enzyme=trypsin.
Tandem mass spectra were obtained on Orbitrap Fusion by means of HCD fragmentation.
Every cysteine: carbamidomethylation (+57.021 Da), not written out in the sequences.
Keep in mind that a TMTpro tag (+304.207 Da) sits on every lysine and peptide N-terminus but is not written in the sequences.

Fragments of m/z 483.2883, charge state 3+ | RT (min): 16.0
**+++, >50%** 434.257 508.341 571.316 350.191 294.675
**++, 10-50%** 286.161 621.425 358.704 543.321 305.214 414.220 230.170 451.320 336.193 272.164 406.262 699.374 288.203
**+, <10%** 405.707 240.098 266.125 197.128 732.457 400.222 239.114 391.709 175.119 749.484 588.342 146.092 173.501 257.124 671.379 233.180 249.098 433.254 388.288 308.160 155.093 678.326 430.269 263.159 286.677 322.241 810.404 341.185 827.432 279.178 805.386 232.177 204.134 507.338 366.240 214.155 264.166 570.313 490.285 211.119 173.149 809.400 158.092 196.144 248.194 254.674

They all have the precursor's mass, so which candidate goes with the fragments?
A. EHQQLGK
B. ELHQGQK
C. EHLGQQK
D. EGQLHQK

Best fit: A

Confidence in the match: high, 99%
Fragment assignments: y1+ 451.320 | y2+ 508.341 | y2++ 254.674 | y3+ 621.425 | y4+ 749.484 | b1+ 434.257 | b2+ 571.316 | b2++ 286.161 | b3+ 699.374 | b3++ 350.191 | b4+ 827.432 | b4++ 414.220 | y4-NH3+ 732.457 | b3-H2O++ 341.185 | b4-NH3+ 810.404 | b4-NH3++ 405.707 | a1+ 406.262 | a2+ 543.321 | a3+ 671.379 | internal QQ 257.124 | internal HQ 266.125 | tag ion 305.214